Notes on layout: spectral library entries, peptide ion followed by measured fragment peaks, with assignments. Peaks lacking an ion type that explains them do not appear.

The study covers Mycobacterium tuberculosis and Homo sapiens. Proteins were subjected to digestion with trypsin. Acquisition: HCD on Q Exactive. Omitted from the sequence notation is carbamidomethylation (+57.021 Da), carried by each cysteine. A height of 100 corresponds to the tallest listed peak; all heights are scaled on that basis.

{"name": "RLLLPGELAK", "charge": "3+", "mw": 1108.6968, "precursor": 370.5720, "MZ": [383.2751, 355.2803, 284.1231, 468.3642, 270.1913, 129.1020, 614.3485, 155.0810, 496.3592, 147.1124, 517.2988, 242.1967, 397.2063, 218.1492, 130.0859, 300.1546, 307.6785, 331.2328, 112.0868, 187.0708, 253.1647, 183.1488, 127.0862, 365.2650, 102.0550, 243.1330, 211.1437, 366.2476, 200.1382, 159.0757, 215.1374, 460.2733, 442.2647], "height": [100, 83, 63, 48, 37, 29, 29, 29, 27, 25, 25, 24, 23, 21, 19, 19, 16, 14, 13, 10, 9, 8, 7, 6, 6, 6, 6, 5, 5, 4, 3, 3, 3], "assignment": ["b3", "a3", "internal PGE", "a4", "b2", "y1-H2O", "y6", "internal PG", "b4", "y1", "y5", "a2", "internal LPGE", "y2", "y1-NH3", "internal GEL", "y6^2", "y3", "imm R-NH3", "internal GE", "b2-NH3", "internal LP-CO", "b2-NH3^2", "b3-H2O", "imm E", "internal EL", "internal LP", "b3-NH3", "y2-H2O", "internal GE-CO", "internal EL-CO", "y4", "y4-H2O"]}
Est. probability: 0.99